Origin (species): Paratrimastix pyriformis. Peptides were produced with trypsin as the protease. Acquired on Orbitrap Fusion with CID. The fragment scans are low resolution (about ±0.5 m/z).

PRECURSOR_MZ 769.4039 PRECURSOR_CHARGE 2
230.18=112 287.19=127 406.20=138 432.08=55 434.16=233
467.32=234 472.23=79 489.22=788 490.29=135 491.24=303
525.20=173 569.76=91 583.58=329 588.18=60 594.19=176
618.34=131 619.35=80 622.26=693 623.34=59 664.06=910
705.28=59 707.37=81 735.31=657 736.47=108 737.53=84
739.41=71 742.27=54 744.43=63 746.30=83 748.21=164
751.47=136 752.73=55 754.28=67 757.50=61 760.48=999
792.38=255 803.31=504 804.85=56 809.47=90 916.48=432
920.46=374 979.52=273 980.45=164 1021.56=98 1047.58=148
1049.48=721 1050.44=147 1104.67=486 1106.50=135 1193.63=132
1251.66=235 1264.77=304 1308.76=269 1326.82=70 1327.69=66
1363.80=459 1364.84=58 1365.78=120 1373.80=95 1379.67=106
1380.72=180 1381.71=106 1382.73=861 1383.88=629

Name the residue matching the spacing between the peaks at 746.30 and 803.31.
Taking the difference yields 57.01, in agreement with glycine (G), residue mass 57.02.

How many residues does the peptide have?
13 residues long.

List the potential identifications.
#1 (+229.16)-GFGMLGQEGSAVR [0.99]

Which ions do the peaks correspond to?
287.19 = b(1), 406.20 = a(2), 432.08 = y(4), 434.16 = b(2), 472.23 = y(5)-NH3, 489.22 = y(5), 490.29 = y(5) isotope, 491.24 = b(3), 594.19 = a(4), 618.34 = y(6), 622.26 = b(4), 623.34 = b(4) isotope, 707.37 = a(5), 735.31 = b(5), 736.47 = b(5) isotope, 746.30 = y(7), 760.48 = parent-H2O(2+), 792.38 = b(6), 803.31 = y(8), 916.48 = y(9), 920.46 = b(7), 1047.58 = y(10), 1049.48 = b(8), 1050.44 = b(8) isotope, 1104.67 = y(11), 1106.50 = b(9), 1193.63 = b(10), 1251.66 = y(12)

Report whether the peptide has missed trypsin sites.
No missed cleavages.